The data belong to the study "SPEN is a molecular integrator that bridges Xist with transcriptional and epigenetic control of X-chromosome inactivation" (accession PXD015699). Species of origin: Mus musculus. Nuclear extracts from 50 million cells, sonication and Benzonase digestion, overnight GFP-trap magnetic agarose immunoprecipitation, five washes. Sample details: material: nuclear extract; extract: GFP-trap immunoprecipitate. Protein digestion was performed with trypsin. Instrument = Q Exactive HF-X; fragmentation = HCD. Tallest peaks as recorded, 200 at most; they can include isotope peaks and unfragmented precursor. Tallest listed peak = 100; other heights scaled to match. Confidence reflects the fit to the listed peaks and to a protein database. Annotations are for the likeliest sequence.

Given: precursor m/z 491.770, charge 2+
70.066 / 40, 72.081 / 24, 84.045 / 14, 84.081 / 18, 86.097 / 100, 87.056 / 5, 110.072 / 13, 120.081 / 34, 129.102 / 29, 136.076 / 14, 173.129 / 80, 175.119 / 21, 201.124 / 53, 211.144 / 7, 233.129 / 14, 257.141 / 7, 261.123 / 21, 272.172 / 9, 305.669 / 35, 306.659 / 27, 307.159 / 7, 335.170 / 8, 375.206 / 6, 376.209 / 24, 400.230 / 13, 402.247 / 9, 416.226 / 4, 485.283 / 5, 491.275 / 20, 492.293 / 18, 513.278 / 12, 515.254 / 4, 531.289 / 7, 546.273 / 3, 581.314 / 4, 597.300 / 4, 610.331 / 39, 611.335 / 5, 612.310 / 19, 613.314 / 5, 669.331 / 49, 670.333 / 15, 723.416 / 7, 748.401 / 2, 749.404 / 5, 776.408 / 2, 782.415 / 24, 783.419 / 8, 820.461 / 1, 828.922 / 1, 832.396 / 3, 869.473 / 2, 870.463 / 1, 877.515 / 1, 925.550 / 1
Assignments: 175.12 [y1] | 272.17 [y2] | 400.23 [y3] | 515.25 [y4] | 612.31 [y5] | 306.66 [y5++] | 669.33 [y6] | 335.17 [y6++] | 782.42 [y7] | 201.12 [b2] | 173.13 [a2] | 70.07 [P immonium] | 84.05 [Q-NH3 immonium] | 86.10 [L/I immonium] | 307.16 [y5++ 13C] | 613.31 [y5 13C] | 670.33 [y6 13C] | 783.42 [y7 13C]
Plausible peptides: {"SLLGPDQPR": "99%"}
Mods: none; Molecular formula: C42H71N13O14; Calculated mass: 981.5243 Da; Explained intensity: 55%; Protein: Fibrosin-like 1 (Fbrsl1, A0A571BFB2); Protein positions: 363-371; Protein's organism: Mus musculus; Neutral mass: 981.525 Da